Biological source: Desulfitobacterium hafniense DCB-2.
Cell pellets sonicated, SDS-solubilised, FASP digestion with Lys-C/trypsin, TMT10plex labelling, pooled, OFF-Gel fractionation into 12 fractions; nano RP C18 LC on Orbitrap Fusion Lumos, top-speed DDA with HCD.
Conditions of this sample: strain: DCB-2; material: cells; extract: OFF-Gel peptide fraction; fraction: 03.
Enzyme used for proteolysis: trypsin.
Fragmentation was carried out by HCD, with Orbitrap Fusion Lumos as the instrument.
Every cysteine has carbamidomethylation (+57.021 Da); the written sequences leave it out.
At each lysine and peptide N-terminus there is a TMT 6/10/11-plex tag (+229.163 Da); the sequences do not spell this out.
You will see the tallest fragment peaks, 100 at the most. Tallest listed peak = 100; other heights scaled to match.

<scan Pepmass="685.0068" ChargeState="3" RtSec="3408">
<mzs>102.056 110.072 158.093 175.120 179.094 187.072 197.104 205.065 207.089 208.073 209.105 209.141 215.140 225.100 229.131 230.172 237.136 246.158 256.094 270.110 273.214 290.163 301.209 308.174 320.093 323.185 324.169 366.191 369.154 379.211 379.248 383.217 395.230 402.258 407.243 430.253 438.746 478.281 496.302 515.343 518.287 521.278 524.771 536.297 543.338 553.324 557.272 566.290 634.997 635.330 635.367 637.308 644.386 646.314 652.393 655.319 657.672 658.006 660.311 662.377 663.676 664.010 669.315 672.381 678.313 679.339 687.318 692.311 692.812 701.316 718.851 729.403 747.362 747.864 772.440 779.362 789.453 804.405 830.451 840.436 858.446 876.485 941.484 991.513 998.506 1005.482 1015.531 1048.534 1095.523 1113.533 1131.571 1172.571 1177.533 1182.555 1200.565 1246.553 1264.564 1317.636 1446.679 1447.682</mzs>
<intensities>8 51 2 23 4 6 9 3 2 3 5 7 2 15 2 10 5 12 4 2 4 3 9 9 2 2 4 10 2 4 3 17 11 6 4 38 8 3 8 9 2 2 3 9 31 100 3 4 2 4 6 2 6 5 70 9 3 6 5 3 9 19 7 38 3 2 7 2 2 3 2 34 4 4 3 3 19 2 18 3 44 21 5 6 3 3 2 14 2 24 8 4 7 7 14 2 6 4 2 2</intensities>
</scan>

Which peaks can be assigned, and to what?
y(1) +R = 175.120; y(2) +A = 246.158; y(3) +H = 383.217; y(4) +L = 496.302; y(5) +G = 553.324; y(6) +V = 652.393; y(7) +H = 789.453; y(7)++ = 395.230; y(8) +S = 876.485; y(8)++ = 438.746; y(9) +D = 991.513; y(10) +G = 1048.534; y(10)++ = 524.771; b(1) +A = 301.209; b(2) +E = 430.253; b(3) +I = 543.338; b(4) +E = 672.381; b(5) +G = 729.403; b(6) +E = 858.446; b(7) +M(ox) = 1005.482; b(9) +GD = 1177.533; b(10) +S = 1264.564; b(11)++ +H = 701.316; b(13)++ +VG = 779.362; y(1)-NH3 = 158.093; y(2)-NH3 = 229.131; y(3)-NH3 = 366.191; y(5)-NH3 = 536.297; y(6)-NH3 = 635.367; y(11)-CH4SO = 1131.571; y(13)-CH4SO = 1317.636; y(14)-CH4SO = 1446.679; b(6)-H2O = 840.436; b(7)-CH4SO = 941.484; b(8)-CH4SO = 998.506; b(9)-CH4SO = 1113.533; b(10)-CH4SO = 1200.565; b(10)-H2O = 1246.553; b(11)-H2O++ = 692.311; a(1) = 273.214; a(2) = 402.258; a(3) = 515.343; a(4) = 644.386; a(6) = 830.451; precursor-CH4SO+++ = 663.676; precursor-NH3+++ = 679.339; int EG = 187.072; int SH-CO = 197.104; int M(ox)G = 205.065; int SH-H2O = 207.089; int HA = 209.105; int HV-CO = 209.141; int SH = 225.100; int HV = 237.136; int GLH = 308.174; int M(ox)GD = 320.093; int SHV = 324.169; int GLHA = 379.211; int HVGL = 407.243; E immonium = 102.056; H immonium = 110.072; cleaved tag = 230.172; precursor-CH4SO+++ isotope = 664.010; b(11)-H2O++ isotope = 692.812; y(14)-CH4SO isotope = 1447.682

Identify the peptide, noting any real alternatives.
AEIEGEM(ox)GDSHVGLHAR [secure]

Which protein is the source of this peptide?
Protein RecA (recA, B8G068), residues 154 to 170.

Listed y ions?
y1, y2, y3, y4, y5, y6, y7, y8, y9 and y10.

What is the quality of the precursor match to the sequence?
Error in ppm: +4.3 (calculated m/z 685.0039).

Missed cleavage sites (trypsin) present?
None were missed.